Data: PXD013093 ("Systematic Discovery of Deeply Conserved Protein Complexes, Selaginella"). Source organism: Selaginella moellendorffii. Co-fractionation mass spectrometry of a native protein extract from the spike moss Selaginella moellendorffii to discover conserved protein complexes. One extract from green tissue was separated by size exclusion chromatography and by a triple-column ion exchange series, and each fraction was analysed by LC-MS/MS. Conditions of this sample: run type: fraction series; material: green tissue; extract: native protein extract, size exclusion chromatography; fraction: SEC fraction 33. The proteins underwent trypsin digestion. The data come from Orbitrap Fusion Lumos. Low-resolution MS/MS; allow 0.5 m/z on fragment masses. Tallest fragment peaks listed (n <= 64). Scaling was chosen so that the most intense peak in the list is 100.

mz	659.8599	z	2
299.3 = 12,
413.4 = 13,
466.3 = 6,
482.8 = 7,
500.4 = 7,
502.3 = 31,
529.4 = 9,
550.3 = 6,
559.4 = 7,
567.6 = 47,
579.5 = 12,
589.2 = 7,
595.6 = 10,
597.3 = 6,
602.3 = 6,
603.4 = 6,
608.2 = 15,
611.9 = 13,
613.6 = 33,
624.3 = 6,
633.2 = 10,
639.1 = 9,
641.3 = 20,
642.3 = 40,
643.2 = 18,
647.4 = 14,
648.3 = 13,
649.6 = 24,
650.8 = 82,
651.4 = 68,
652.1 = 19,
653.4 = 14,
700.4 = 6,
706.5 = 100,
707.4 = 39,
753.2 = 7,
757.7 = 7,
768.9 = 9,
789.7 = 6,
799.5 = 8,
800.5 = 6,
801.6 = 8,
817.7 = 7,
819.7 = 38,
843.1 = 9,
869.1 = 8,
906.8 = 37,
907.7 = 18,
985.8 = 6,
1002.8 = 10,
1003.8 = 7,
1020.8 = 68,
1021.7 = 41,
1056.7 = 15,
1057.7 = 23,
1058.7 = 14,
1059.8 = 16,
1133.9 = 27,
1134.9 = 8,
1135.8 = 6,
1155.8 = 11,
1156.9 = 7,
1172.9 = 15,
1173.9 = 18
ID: NALNSLGFNQIK
Probability: 99%
Modified residues: none
Backbone bonds with an ion: 9 of 11
Observed mass: 1317.705 Da
Peak annotations:
y6+	706.5
precursor-H2O++	650.8
y9+	1020.8
y10++	567.6
y9+ isotope	1021.7
y6+ isotope	707.4
y7+	819.7
y8+	906.8
b6+	613.6
y10+	1133.9
y5+	649.6
y8+ isotope	907.7
b10+	1059.8
b11+	1172.9
b4+	413.4
b3+	299.3
b11-NH3+	1155.8
b6-H2O+	595.6
y9-H2O+	1002.8
y10+ isotope	1134.9
y7-H2O+	801.6
b5+	500.4
b8+	817.7
b11-NH3+ isotope	1156.9
a8+	789.7